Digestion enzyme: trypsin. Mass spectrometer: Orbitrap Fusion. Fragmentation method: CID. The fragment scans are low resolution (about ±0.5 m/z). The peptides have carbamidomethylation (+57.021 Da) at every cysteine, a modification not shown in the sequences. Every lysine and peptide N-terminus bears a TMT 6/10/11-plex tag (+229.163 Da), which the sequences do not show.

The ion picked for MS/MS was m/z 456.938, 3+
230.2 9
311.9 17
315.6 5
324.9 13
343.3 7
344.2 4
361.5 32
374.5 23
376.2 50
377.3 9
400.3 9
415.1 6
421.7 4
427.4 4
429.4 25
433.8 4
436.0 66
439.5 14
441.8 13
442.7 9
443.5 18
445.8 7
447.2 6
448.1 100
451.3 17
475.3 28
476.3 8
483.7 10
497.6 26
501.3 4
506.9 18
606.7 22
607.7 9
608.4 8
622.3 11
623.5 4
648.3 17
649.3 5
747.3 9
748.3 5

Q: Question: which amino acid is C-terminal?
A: Residue: lysine (K).

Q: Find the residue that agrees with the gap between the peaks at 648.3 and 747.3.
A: Spacing 99.0 -> valine (V), residue mass 99.1.

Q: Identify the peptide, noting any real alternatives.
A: ATVM(ox)VM(ox)VK - very high, 99%

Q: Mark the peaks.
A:
- b6 2+, 448.1
- y1, 376.2
- y4 2+, 361.5
- y2, 475.3
- b5 2+, 374.5
- b4, 648.3
- b4 2+, 324.9
- y3, 622.3
- y1 isotope, 377.3
- b5, 747.3
- y2 isotope, 476.3
- b4 isotope, 649.3
- b4-H2O 2+, 315.6
- b5 isotope, 748.3
- b3, 501.3
- y3 isotope, 623.5

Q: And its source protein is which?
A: Renin receptor (ATP6AP2, O75787), residues 74 to 81.

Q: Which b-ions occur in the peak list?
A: b3, b4, b5 and b6.

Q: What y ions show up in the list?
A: y1, y2, y3 and y4.